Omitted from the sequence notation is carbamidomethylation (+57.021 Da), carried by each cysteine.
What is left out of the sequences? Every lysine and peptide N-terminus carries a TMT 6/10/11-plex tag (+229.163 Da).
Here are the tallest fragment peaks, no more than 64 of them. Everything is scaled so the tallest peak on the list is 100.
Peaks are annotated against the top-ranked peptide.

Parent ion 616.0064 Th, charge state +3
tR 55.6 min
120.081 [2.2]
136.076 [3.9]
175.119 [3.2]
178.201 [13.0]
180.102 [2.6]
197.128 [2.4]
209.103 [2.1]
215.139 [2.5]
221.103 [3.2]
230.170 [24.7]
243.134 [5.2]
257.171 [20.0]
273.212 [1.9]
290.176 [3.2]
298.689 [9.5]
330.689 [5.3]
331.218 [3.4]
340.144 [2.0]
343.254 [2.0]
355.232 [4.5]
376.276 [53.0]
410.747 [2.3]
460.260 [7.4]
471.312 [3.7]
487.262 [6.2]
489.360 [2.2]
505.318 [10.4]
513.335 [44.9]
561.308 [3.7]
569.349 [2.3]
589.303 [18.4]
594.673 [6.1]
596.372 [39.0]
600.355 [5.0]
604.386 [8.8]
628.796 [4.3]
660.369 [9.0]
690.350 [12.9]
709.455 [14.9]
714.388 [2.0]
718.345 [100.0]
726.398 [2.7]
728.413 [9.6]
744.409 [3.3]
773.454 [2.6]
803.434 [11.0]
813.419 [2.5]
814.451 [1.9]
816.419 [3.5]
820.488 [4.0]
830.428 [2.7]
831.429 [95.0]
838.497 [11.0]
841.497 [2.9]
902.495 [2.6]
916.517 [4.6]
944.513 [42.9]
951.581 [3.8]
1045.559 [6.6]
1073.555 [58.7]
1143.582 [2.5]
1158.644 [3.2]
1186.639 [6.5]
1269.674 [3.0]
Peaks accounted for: 376.276 y1 +K | 513.335 y2 +H | 257.171 y2 2+ | 660.369 y3 +M[Oxidation] | 330.689 y3 2+ | 773.454 y4 +I | 902.495 y5 +E | 331.218 b1 +T | 460.260 b2 +E | 589.303 b3 +E | 718.345 b4 +E | 831.429 b5 +L | 944.513 b6 +L | 1073.555 b7 +E | 1186.639 b8 +I | 596.372 y3-CH4SO | 298.689 y3-CH4SO 2+ | 709.455 y4-CH4SO | 838.497 y5-CH4SO | 951.581 y6-CH4SO | 813.419 b5-H2O | 1269.674 b9-CH4SO | 561.308 a3 | 690.350 a4 | 803.434 a5 | 916.517 a6 | 1045.559 a7 | 1158.644 a8 | 594.673 precursor-CH4SO 3+ | 215.139 int. EL-CO | 243.134 int. EL | 230.170 intact tag
Top hit: TEEELLEIM[Oxidation]HK, 99%
Monoisotopic mass: 1844.9959 Da; Error: +0.8 ppm; Explained intensity: 83%; Cleavages seen: 10 of 10; From protein: Carboxylesterase 1F (Ces1f, Q91WU0); Location: 289-299; Neutral mass: 1844.997 Da; Stretches of unproven order: none

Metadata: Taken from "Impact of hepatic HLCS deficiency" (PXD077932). The specimen is from Mus musculus. enzyme=trypsin. Acquired on Orbitrap Fusion Lumos with HCD.